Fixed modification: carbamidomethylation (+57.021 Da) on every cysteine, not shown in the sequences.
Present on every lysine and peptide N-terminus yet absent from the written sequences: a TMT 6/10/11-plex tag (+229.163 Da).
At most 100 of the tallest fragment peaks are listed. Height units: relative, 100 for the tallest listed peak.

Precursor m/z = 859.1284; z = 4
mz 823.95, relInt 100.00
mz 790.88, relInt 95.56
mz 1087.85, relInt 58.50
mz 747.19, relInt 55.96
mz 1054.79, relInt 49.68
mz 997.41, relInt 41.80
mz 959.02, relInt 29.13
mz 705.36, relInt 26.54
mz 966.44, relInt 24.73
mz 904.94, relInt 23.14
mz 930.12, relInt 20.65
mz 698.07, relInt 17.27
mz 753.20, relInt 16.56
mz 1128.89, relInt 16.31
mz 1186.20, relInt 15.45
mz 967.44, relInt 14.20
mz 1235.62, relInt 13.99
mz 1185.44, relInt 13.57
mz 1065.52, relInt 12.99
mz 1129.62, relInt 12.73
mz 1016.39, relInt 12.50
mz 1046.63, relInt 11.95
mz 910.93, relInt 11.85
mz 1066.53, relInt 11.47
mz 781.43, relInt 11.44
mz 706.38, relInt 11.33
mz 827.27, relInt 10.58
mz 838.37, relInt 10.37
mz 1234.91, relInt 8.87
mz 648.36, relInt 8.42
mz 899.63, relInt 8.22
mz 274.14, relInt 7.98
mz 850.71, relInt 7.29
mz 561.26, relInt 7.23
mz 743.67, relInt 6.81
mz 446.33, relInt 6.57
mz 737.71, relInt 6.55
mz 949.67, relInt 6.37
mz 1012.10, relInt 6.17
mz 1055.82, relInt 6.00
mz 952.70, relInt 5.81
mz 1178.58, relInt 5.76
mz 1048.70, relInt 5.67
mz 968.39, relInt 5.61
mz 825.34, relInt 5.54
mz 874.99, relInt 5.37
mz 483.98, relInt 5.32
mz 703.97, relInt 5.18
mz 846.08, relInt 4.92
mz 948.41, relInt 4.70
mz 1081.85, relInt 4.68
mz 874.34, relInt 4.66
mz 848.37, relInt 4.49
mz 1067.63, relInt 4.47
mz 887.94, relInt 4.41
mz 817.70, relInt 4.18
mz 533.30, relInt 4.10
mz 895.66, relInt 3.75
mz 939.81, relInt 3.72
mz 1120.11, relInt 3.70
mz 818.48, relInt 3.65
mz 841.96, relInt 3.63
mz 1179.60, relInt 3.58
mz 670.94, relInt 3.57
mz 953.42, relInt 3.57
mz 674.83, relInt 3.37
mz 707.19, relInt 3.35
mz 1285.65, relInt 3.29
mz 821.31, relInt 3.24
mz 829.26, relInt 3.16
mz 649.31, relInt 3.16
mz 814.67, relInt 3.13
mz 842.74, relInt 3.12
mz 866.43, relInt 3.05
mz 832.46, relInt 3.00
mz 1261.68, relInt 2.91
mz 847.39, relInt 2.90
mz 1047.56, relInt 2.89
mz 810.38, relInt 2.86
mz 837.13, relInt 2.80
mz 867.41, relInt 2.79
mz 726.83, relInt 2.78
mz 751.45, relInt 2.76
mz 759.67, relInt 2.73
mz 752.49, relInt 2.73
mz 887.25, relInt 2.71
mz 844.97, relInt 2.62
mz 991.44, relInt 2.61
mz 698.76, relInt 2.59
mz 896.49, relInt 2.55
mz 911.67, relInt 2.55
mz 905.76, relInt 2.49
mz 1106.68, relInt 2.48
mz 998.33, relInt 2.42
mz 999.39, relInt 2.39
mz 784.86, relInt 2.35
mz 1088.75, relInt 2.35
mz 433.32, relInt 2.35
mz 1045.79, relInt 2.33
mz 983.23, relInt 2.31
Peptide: YGHTEGHTEVCFDDSGSFIVTCGSDGDVR
Posterior probability: 99%
Elemental formula: C141[13C]4H214N39[15N]O53S2
Calculated monoisotopic mass: 3432.4826 Da
Mass error: +0.6 ppm
Backbone bonds with an ion: 10 of 28
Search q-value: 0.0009
Protein's organism: Homo sapiens
Observed mass: 3432.484 Da
Residues whose order the peaks leave open: Y1-G6, H7-S17, T21-C22, G26-D27, V28-R29
Peak labels: 274.14 is y2 | 446.33 is y4 | 561.26 is y5 | 648.36 is y6 | 705.36 is y7 | 966.44 is y9 | 1065.52 is y10 | 1178.58 is y11 | 874.34 is b6 | 1054.79 is b17²⁺ | 1128.89 is b18²⁺ | 1185.44 is b19²⁺ | 1234.91 is b20²⁺ | 847.39 is y8-H2O | 948.41 is y9-H2O | 649.31 is y6 iso1 | 706.38 is y7 iso1 | 1179.60 is y11 iso1

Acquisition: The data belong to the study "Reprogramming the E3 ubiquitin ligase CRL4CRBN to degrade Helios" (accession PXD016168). Sample origin: Homo sapiens. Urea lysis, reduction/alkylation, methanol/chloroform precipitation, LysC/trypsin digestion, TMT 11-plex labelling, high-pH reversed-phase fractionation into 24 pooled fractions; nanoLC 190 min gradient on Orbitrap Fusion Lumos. The proteins underwent trypsin digestion. Spectra were acquired by CID fragmentation; the instrument was Orbitrap Fusion Lumos. Fragment tolerance: 0.5 m/z.